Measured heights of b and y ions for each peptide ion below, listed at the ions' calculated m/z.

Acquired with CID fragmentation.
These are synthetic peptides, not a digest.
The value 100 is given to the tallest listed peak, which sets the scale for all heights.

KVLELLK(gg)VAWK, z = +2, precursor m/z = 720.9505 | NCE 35
  mz[228.171]=6 "b2"
  mz[333.192]=55 "y2"
  mz[341.255]=12 "b3"
  mz[373.221]=1 "y5++"
  mz[404.229]=48 "y3"
  mz[429.763]=3 "y6++"
  mz[469.805]=10 "b7++"
  mz[470.297]=18 "b4"
  mz[486.305]=5 "y7++"
  mz[503.298]=59 "y4"
  mz[519.340]=2 "b8++"
  mz[550.827]=3 "y8++"
  mz[554.858]=14 "b9++"
  mz[583.381]=46 "b5"
  mz[607.369]=13 "y9++"
  mz[647.898]=26 "b10++"
  mz[656.903]=28 "y10++"
  mz[696.465]=57 "b6"
  mz[745.436]=85 "y5"
  mz[858.520]=93 "y6"
  mz[938.603]=50 "b7"
  mz[971.604]=76 "y7"
  mz[1037.672]=62 "b8"
  mz[1100.646]=60 "y8"
  mz[1108.709]=93 "b9"
  mz[1213.730]=100 "y9"
  mz[1294.788]=41 "b10"
  mz[1312.799]=42 "y10"

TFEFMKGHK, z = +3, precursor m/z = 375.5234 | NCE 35
  mz[147.113]=3 "y1"
  mz[249.123]=45 "b2"
  mz[341.193]=4 "y3"
  mz[421.199]=54 "b7++"
  mz[438.723]=100 "y7++"
  mz[469.288]=1 "y4"
  mz[489.729]=8 "b8++"
  mz[512.258]=45 "y8++"
  mz[525.234]=3 "b4"
  mz[600.329]=1 "y5"

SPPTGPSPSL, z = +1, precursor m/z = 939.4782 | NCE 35
  mz[316.187]=19 "y3"
  mz[403.219]=2 "y4"
  mz[440.214]=8 "b5"
  mz[500.271]=14 "y5"
  mz[537.267]=5 "b6"
  mz[557.293]=30 "y6"
  mz[624.299]=26 "b7"
  mz[658.341]=5 "y7"
  mz[721.352]=3 "b8"
  mz[755.393]=100 "y8"
  mz[808.384]=14 "b9"
  mz[852.446]=31 "y9"

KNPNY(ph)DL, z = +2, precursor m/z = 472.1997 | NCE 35
  mz[227.624]=1 "b4++"
  mz[243.145]=11 "b2"
  mz[247.129]=38 "y2"
  mz[340.198]=3 "b3"
  mz[349.139]=6 "b5++"
  mz[406.652]=34 "b6++"
  mz[454.241]=58 "b4"
  mz[490.159]=5 "y3"
  mz[604.201]=7 "y4"
  mz[697.271]=63 "b5"
  mz[701.254]=25 "y5"
  mz[812.297]=100 "b6"
  mz[815.297]=1 "y6"

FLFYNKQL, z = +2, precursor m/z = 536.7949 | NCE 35
  mz[261.160]=33 "b2"
  mz[388.255]=3 "y3"
  mz[406.719]=17 "y6++"
  mz[408.228]=14 "b3"
  mz[463.261]=11 "y7++"
  mz[471.248]=28 "b7++"
  mz[502.298]=11 "y4"
  mz[571.292]=6 "b4"
  mz[665.362]=28 "y5"
  mz[812.430]=100 "y6"
  mz[813.429]=58 "b6"
  mz[925.514]=3 "y7"
  mz[941.488]=22 "b7"

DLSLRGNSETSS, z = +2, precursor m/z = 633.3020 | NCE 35
  mz[193.082]=10 "y2"
  mz[229.118]=9 "b2"
  mz[294.130]=17 "y3"
  mz[316.150]=6 "b3"
  mz[423.172]=10 "y4"
  mz[429.234]=1 "b4"
  mz[475.731]=3 "y9++"
  mz[486.741]=13 "b9++"
  mz[510.204]=28 "y5"
  mz[519.247]=41 "y10++"
  mz[537.265]=41 "b10++"
  mz[575.789]=14 "y11++"
  mz[580.781]=91 "b11++"
  mz[585.336]=33 "b5"
  mz[624.247]=100 "y6"
  mz[642.357]=4 "b6"
  mz[681.269]=19 "y7"
  mz[756.400]=35 "b7"
  mz[837.370]=19 "y8"
  mz[843.432]=30 "b8"
  mz[950.454]=13 "y9"
  mz[972.474]=90 "b9"
  mz[1037.486]=33 "y10"
  mz[1073.522]=84 "b10"
  mz[1160.554]=3 "b11"